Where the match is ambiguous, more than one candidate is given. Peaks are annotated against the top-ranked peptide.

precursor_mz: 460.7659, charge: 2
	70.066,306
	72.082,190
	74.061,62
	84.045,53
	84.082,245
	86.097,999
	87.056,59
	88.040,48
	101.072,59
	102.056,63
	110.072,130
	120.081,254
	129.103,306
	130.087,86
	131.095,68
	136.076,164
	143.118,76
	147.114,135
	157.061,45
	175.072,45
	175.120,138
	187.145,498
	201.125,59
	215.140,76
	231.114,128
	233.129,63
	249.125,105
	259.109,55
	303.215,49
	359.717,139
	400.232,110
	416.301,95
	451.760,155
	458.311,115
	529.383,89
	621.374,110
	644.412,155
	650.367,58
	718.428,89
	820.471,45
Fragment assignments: 84.05 (immonium E-H2O); 84.08 (immonium K-NH3); 86.10 (immonium L/I); 88.04 (immonium D); 102.06 (a1); 120.08 (immonium F); 129.10 (y1-H2O); 130.09 (y1-NH3); 147.11 (y1); 249.13 (a2); 259.11 (b2-H2O); 303.22 (y2); 416.30 (y3); 451.76 (parent-H2O++); 529.38 (y4); 644.41 (y5)
Likeliest peptide: EFDLLRK
Est. probability: 99%
Modifications: none
Formula: C42H69N11O12
Error: +4.9 ppm
Explained intensity: 51%
Bond coverage: 5 of 6
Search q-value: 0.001
From protein: BTB/POZ domain-containing protein KCTD6 (KCTD6, Q8NC69)
Measured neutral mass: 919.517 Da
Order not fixed by the main ion series: E1-F2

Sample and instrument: The sample comes from Homo sapiens. Sample conditions: strain: HEK293T; material: cells; genotype: overexpression of Flag-tagged human RIPK1; treatment: anti-Flag pull-down of Flag-RIPK1; extract: anti-Flag immunoprecipitate, in-gel tryptic digest. Proteins were proteolysed with trypsin. Acquisition: HCD on Orbitrap Fusion.